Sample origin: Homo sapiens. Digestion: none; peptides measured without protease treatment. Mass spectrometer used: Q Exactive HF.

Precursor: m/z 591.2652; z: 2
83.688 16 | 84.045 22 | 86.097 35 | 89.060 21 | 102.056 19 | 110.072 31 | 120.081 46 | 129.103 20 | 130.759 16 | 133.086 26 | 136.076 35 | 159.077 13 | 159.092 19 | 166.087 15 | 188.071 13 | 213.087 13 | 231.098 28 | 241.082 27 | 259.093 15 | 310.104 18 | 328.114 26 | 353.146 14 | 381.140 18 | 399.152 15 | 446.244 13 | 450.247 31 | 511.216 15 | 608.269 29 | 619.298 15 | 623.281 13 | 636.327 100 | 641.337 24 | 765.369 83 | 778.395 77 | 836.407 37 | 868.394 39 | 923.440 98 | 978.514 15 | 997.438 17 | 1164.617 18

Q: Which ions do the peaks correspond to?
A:
166.087,y1
450.247,y3
636.327,y4
765.369,y5
836.407,y6
923.440,y7
259.093,b2
619.298,y4-NH3
241.082,b2-H2O
328.114,b3-H2O
399.152,b4-H2O
102.056,a1
231.098,a2
159.077,int SA
84.045,immonium E-H2O
120.081,immonium F
159.092,immonium W

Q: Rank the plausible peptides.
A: EESAEWRQF
Assignment confidence: near certain

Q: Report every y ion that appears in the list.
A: y1, y3, y4, y5, y6 and y7.